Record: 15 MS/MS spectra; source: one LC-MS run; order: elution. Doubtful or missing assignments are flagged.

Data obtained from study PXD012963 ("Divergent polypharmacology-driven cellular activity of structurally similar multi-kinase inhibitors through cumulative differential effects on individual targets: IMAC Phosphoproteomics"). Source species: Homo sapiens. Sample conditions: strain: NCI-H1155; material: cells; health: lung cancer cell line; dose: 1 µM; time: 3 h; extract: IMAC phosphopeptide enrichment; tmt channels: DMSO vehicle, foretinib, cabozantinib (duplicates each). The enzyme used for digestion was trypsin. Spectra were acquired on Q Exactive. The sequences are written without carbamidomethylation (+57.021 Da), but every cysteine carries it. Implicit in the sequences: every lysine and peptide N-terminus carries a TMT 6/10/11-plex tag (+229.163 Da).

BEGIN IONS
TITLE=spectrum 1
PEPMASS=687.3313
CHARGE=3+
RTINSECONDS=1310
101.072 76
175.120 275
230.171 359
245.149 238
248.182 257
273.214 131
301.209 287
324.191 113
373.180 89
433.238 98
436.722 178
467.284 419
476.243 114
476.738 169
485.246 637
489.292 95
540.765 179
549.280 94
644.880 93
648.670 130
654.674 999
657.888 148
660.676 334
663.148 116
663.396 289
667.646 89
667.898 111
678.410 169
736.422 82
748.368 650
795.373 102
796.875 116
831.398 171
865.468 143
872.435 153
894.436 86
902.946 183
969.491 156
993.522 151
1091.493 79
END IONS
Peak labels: 175.120 y1+ +R; 489.292 y4+ +SAR; 245.149 y4++; 872.435 y9+; 436.722 y9++; 969.491 y10+ +P; 485.246 y10++; 549.280 y11++ +Q; 748.368 y15++; 301.209 b1+ +A; 1091.493 b8+; 476.243 y10-H2O++; 476.738 y10-NH3++; 540.765 y11-NH3++; 831.398 y17-H3PO4++; 467.284 b3-H3PO4+; 736.422 b6-H3PO4+; 865.468 b7-H3PO4+; 993.522 b8-H3PO4+; 273.214 a1+; 654.674 parent-H3PO4+++; 101.072 imm. Q; 230.171 tag ion
Putative IDs:
#1 APS(+79.97)PTAEQPPGGGDSARR (0.90)
Share of listed intensity explained: 70%

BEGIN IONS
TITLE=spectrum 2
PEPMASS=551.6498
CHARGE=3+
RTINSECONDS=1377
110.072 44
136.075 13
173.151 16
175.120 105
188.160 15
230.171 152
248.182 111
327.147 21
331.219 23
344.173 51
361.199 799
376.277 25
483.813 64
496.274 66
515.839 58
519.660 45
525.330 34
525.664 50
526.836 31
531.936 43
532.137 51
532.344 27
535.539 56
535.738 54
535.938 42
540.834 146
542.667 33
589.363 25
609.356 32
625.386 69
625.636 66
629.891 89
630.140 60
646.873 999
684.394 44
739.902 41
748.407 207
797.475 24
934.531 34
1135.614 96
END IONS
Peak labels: 175.120 y1+ +R; 361.199 y2+ +W; 496.274 b2+ +EH; 609.356 b3+ +I; 483.813 b4++ +K; 540.834 b5++ +N; 589.363 b6++ +P; 646.873 b7++ +D; 344.173 y2-NH3+; 331.219 a1+; 684.394 KNPD internal; 110.072 imm. H; 230.171 tag ion
Putative IDs:
#1 EHIKNPDWR (0.99)
Share of listed intensity explained: 64%

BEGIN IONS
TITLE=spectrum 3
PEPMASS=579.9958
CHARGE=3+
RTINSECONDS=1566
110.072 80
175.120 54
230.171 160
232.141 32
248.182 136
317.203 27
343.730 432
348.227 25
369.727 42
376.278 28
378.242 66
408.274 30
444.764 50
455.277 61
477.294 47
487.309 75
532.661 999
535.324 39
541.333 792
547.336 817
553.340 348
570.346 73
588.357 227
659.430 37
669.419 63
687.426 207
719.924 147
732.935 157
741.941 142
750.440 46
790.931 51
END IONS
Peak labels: 175.120 y1+ +R; 232.141 y2+ +G; 343.730 y4++ +PK; 317.203 b1+ +S; 487.309 b3+ +GL; 588.357 b4+ +T; 687.426 b5+ +V; 378.242 y5-H3PO4++; 477.294 y7-H3PO4++; 570.346 b4-H2O+; 669.419 b5-H2O+; 659.430 a5+; 547.336 parent-H3PO4+++; 230.171 tag ion
Putative IDs:
#1 SGLTVPTS(+79.97)PKGR (0.95)
Share of listed intensity explained: 42%

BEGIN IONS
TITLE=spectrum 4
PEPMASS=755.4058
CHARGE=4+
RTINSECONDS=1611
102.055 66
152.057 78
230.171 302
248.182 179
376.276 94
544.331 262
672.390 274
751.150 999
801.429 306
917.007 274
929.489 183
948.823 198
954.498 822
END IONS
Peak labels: 376.276 y1+ +K; 917.007 y11++; 544.331 b3+ +NSL; 672.390 b4+ +Q; 801.429 b5+ +E; 929.489 b6+ +Q; 751.150 parent-NH3++++; 102.055 imm. E; 230.171 tag ion
Putative IDs:
#1 NSLQEQQEEEEEARKNLEK (0.90)
Share of listed intensity explained: 68%

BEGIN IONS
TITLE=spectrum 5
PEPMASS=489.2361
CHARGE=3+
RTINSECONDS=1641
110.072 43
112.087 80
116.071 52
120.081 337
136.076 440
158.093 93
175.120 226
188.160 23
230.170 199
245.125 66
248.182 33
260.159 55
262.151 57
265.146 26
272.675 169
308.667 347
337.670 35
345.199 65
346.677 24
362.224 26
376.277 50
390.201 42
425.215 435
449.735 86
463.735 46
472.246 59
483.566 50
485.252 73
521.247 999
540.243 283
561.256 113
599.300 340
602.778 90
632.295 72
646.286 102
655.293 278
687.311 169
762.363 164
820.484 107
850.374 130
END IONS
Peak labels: 175.120 y1+ +R; 262.151 y2+ +S; 425.215 y3+ +Y; 540.243 y4+ +D; 687.311 y5+ +F; 850.374 y6+ +Y; 561.256 y8++ +RD; 345.199 b1+ +D; 308.667 b3++ +RD; 390.201 b4++ +Y; 463.735 b5++ +F; 521.247 b6++ +D; 602.778 b7++ +Y; 158.093 y1-NH3+; 245.125 y2-NH3+; 599.300 b3-NH3+; 762.363 b4-NH3+; 483.566 parent-NH3+++; 112.087 imm. R-NH3; 120.081 imm. F; 136.076 imm. Y; 230.170 tag ion
Putative IDs:
#1 DRDYFDYSR (0.99)
Share of listed intensity explained: 78%

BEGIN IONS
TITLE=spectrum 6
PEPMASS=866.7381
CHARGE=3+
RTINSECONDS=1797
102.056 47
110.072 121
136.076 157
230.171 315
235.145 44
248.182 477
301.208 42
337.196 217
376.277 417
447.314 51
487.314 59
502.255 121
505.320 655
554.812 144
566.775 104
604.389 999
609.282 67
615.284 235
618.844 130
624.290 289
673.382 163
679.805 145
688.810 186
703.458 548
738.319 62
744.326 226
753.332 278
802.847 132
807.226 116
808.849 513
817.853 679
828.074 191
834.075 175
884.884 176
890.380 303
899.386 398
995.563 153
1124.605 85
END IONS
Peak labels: 376.277 y1+ +K; 505.320 y2+ +E; 604.389 y3+ +V; 703.458 y4+ +V; 995.563 y6+ +EY; 1124.605 y7+ +E; 738.319 y17+++; 673.382 b4+; 337.196 b4++; 502.255 b8-H3PO4++; 566.775 b9-H3PO4++; 624.290 b10-H3PO4++; 688.810 b11-H3PO4++; 753.332 b12-H3PO4++; 817.853 b13-H3PO4++; 899.386 b14-H3PO4++; 834.075 parent-H3PO4+++; 102.056 imm. E; 136.076 imm. Y; 230.171 tag ion
Putative IDs:
#1 RTADSSSS(+79.97)EDEEEYVVEK (0.45)
#2 RTADSSS(+79.97)SEDEEEYVVEK (0.25)
#3 RTADSS(+79.97)SSEDEEEYVVEK (0.20)
#4 RTADS(+79.97)SSSEDEEEYVVEK (0.15)

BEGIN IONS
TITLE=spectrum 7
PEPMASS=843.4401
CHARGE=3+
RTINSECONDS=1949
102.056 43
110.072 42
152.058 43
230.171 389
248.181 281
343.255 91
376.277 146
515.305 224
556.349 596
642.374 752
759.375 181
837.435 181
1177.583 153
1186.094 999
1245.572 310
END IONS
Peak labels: 376.277 y1+ +K; 556.349 y5++; 642.374 y7++ +GD; 343.255 b1+ +L; 515.305 b3+ +GD; 759.375 b5+ +ED; 1245.572 b9+; 837.435 parent-H2O+++; 102.056 imm. E; 230.171 tag ion
Putative IDs:
#1 LGDEDEEIDGDTNKYK (0.90)
Share of listed intensity explained: 66%

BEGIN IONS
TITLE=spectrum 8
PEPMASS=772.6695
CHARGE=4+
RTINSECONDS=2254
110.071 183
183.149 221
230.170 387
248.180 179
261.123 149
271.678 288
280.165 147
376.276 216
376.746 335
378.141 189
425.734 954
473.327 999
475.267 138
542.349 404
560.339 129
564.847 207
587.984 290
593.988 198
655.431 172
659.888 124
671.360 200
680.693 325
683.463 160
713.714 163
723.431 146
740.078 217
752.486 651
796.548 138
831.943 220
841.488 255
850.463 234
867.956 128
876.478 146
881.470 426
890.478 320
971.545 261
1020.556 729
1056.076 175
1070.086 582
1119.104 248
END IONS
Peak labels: 376.276 y1+ +K; 473.327 y2+ +P; 850.463 y5+ +PLS(+79.97); 425.734 y5++; 475.267 y6++ +V; 890.478 b11++; 593.988 b11+++; 680.693 b13+++ +PY; 713.714 b14+++ +V; 542.349 y3-H3PO4+; 271.678 y3-H3PO4++; 655.431 y4-H3PO4+; 752.486 y5-H3PO4+; 376.746 y5-H3PO4++; 564.847 b6-H3PO4++; 831.943 b10-H2O++; 841.488 b11-H3PO4++; 881.470 b11-H2O++; 971.545 b13-H3PO4++; 261.123 PY internal; 378.141 PLS(+79.97) internal; 230.170 tag ion
Putative IDs:
#1 QSTKRS(+79.97)PQQTVPYVVPLS(+79.97)PK (0.65)
#2 QS(+79.97)TKRSPQQTVPYVVPLS(+79.97)PK (0.15)
#3 QST(+79.97)KRSPQQTVPYVVPLS(+79.97)PK (0.05)

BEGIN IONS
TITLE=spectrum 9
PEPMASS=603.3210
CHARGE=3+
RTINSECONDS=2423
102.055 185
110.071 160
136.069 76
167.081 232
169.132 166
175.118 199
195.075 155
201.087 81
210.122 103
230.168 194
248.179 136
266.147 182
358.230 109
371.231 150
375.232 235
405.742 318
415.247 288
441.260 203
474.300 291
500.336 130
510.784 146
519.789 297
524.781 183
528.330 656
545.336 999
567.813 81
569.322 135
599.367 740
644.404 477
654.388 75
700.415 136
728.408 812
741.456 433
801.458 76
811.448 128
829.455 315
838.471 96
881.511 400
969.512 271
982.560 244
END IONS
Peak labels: 175.118 y1+ +R; 375.232 y3+ +SL; 474.300 y4+ +V; 545.336 y5+ +A; 644.404 y6+ +V; 741.456 y7+ +P; 371.231 y7++; 358.230 b1+ +Q; 415.247 b2+ +G; 528.330 b3+ +L; 599.367 b4+ +A; 728.408 b5+ +E; 829.455 b6+ +T; 405.742 y8-H3PO4++; 881.511 y9-H3PO4+; 441.260 y9-H3PO4++; 982.560 y10-H3PO4+; 811.448 b6-H2O+; 969.512 b8-H3PO4+; 500.336 a3+; 700.415 a5+; 801.458 a6+; 201.087 AE internal; 102.055 imm. E; 230.168 tag ion
Putative IDs:
#1 QGLAETAS(+79.97)PVAVSLR (0.99)
Share of listed intensity explained: 78%

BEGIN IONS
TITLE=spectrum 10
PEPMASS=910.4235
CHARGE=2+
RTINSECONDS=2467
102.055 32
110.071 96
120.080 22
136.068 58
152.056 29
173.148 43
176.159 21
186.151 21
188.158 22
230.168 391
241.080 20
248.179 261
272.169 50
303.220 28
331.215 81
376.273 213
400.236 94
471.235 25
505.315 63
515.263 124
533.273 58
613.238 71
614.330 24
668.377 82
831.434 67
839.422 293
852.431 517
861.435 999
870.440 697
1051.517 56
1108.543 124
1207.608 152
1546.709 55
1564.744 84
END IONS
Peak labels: 376.273 y1+ +K; 505.315 y2+ +E; 668.377 y3+ +Y; 831.434 y4+ +Y; 1051.517 y6+ +GY; 1108.543 y7+ +G; 1207.608 y8+ +V; 331.215 b1+ +T; 613.238 b3+ +S(+79.97)D; 400.236 b2-H3PO4+; 515.263 b3-H3PO4+; 614.330 b4-H3PO4+; 303.220 a1+; 861.435 parent-H3PO4++; 102.055 imm. E; 230.168 tag ion
Putative IDs:
#1 TS(+79.97)DVGGYYYEK (0.98)
Share of listed intensity explained: 52%

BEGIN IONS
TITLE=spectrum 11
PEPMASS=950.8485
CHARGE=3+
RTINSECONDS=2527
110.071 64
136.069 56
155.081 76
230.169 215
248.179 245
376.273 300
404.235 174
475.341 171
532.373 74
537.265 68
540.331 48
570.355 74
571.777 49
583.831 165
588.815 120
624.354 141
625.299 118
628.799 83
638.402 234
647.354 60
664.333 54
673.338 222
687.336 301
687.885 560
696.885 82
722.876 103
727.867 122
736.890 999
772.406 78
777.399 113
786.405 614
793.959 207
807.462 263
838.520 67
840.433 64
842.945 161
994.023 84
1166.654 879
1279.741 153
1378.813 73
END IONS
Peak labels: 376.273 y1+ +K; 475.341 y2+ +V; 638.402 y3+ +Y; 838.520 y5+ +TV; 1166.654 y9+; 583.831 y9++; 1279.741 y10+ +L; 1378.813 y11+ +V; 570.355 b3+ +SPR; 537.265 b8++; 687.336 b11++ +SNV; 786.405 b13++ +VV; 842.945 b14++ +L; 807.462 b6-H3PO4+; 404.235 b6-H3PO4++; 571.777 b9-H2O++; 588.815 b10-H3PO4++; 628.799 b10-H2O++; 687.885 b12-H3PO4++; 727.867 b12-H2O++; 777.399 b13-H2O++; 793.959 b14-H3PO4++; 230.169 tag ion
Putative IDs:
#1 SPRPAS(+79.97)PASNVVVLPSGSTVYVK (0.95)
Share of listed intensity explained: 67%

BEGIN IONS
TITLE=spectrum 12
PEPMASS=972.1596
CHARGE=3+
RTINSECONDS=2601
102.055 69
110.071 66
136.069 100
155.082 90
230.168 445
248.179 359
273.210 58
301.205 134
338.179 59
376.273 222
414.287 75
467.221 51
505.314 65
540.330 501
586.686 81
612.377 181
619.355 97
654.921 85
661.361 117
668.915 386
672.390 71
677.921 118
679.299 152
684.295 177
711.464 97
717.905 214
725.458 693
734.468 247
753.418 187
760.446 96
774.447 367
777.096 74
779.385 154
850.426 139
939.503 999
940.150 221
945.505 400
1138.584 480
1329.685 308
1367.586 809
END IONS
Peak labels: 376.273 y1+ +K; 505.314 y2+ +E; 619.355 y3+ +N; 779.385 y4+ +C; 850.426 y5+ +A; 1367.586 y9+; 684.295 y9++; 301.205 b1+ +A; 414.287 b2+ +L; 661.361 b8++; 717.905 b9++ +L; 774.447 b10++ +L; 540.330 b4-H3PO4+; 612.377 b8-H3PO4++; 668.915 b9-H3PO4++; 725.458 b10-H3PO4++; 273.210 a1+; 939.503 parent-H3PO4+++; 102.055 imm. E; 230.168 tag ion
Putative IDs:
#1 ALGS(+79.97)PTKQLLPCEMACNEK (0.98)
Share of listed intensity explained: 64%

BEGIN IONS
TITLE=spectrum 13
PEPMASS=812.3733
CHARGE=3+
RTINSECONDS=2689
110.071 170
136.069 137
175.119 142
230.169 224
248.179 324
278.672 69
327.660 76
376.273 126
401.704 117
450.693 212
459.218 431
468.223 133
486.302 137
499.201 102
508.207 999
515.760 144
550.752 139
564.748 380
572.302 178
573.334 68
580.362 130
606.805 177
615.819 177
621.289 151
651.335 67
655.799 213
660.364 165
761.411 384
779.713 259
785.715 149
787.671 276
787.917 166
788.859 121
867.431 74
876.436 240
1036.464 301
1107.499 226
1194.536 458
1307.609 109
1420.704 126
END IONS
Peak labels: 175.119 y1+ +R; 486.302 y4+ +PLT; 573.334 y5+ +S; 660.364 y6+ +S; 761.411 y7+ +T; 876.436 y8+ +D; 1036.464 y9+ +C; 1107.499 y10+ +A; 1194.536 y11+ +S; 1307.609 y12+ +L; 1420.704 y13+ +L; 327.660 b3++ +T(+79.97)RS; 450.693 b5++ +MD; 508.207 b6++ +D; 564.748 b7++ +L; 621.289 b8++ +L; 278.672 b3-H3PO4++; 401.704 b5-H3PO4++; 459.218 b6-H3PO4++; 499.201 b6-H2O++; 515.760 b7-H3PO4++; 572.302 b8-H3PO4++; 615.819 b9-H3PO4++; 655.799 b9-H2O++; 651.335 b10-H3PO4++; 788.859 b12-H3PO4++; 779.713 parent-H3PO4+++; 230.169 tag ion
Putative IDs:
#1 T(+79.97)RSMDDLLSACDTSSPLTR (0.65)
#2 TRS(+79.97)MDDLLSACDTSSPLTR (0.35)

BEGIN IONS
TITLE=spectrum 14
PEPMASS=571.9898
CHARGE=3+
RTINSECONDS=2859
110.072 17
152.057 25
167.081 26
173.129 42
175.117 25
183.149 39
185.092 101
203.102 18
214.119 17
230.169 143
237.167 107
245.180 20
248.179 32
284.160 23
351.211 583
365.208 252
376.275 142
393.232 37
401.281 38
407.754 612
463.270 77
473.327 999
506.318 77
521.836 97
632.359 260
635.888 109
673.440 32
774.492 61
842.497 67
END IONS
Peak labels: 376.275 y1+ +K; 473.327 y2+ +P; 237.167 y2++; 673.440 y4+ +TV; 774.492 y5+ +T; 393.232 b1+ +Y; 506.318 b2+ +L; 632.359 b4-H3PO4+; 842.497 b6-H3PO4+; 185.092 TT-H2O internal; 203.102 TT internal; 230.169 tag ion
Putative IDs:
#1 YLGS(+79.97)PITTVPK (0.99)
Share of listed intensity explained: 50%

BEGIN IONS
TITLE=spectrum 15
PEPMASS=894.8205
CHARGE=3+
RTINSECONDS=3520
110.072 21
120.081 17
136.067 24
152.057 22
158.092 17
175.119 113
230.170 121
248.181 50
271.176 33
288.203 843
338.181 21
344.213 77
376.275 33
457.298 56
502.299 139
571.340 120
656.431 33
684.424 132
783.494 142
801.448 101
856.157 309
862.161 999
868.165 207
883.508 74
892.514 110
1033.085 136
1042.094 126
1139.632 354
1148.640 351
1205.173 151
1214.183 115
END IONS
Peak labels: 175.119 y1+ +R; 288.203 y2+ +L; 502.299 y4+ +VD; 801.448 y7+ +LAD; 344.213 b1+ +N; 457.298 b2+ +L; 571.340 b3+ +N; 684.424 b4+ +L; 783.494 b5+ +V; 158.092 y1-NH3+; 271.176 y2-NH3+; 892.514 b13-H3PO4++; 1042.094 b16-H3PO4++; 656.431 a4+; 862.161 parent-H3PO4+++; 230.170 tag ion
Putative IDs:
#1 NLNLVSS(+79.97)TASIKDLADVDLR (0.30)
#2 NLNLVSSTAS(+79.97)IKDLADVDLR (0.25)
#3 NLNLVS(+79.97)STASIKDLADVDLR (0.20)
#4 NLNLVSST(+79.97)ASIKDLADVDLR (0.10)